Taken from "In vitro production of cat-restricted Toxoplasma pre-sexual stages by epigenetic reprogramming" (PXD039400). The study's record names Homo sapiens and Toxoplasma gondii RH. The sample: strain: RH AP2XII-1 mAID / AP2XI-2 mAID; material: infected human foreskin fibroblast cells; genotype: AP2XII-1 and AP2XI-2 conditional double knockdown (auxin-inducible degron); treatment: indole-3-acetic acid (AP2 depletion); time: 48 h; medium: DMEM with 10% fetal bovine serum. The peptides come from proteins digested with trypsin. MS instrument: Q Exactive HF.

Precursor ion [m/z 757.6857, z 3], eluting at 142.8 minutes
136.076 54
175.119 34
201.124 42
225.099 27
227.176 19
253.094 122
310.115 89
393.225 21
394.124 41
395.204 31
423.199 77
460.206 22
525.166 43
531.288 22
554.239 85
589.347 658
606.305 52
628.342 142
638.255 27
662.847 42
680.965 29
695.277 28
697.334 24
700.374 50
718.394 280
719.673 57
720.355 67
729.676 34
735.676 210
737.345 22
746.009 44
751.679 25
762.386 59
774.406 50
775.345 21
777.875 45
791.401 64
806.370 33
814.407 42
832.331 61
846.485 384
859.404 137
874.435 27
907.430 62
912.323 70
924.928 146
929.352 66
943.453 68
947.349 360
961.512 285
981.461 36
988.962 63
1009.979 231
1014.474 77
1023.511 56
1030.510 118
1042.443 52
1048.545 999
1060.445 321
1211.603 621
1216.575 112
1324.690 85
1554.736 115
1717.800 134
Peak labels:
175.119 → y1 +R
393.225 → y3 +FA
589.347 → y5 +PV
718.394 → y6 +E
846.485 → y7 +K
961.512 → y8 +D
1048.545 → y9 +S
1211.603 → y10 +Y
606.305 → y10++
1324.690 → y11 +L
662.847 → y11++
720.355 → y12++ +D
1554.736 → y13 +D
777.875 → y13++
1717.800 → y14 +Y
859.404 → y14++
924.928 → y15++ +M
981.461 → y16++ +L
1009.979 → y17++ +G
253.094 → b2 +DH
310.115 → b3 +G
423.199 → b4 +L
554.239 → b5 +M
832.331 → b7 +YD
947.349 → b8 +D
1060.445 → b9 +L
700.374 → y6-H2O
929.352 → b8-H2O
1042.443 → b9-H2O
225.099 → a2
395.204 → a4
751.679 → prec-H2O+++
394.124 → int(YDD)
460.206 → int(SDKE)
525.166 → int(MYDD)
136.076 → immonium Y
Candidate: DHGLMYDDLYSDKEPVFAR, very strong, 99%
Mods: none | Theoretical neutral mass: 2270.0314 Da | Cleavages seen: 15 of 18 | Protein: Ubiquinol-cytochrome c reductase (BN1205_082510, B9PTW7) | Protein's organism: Toxoplasma gondii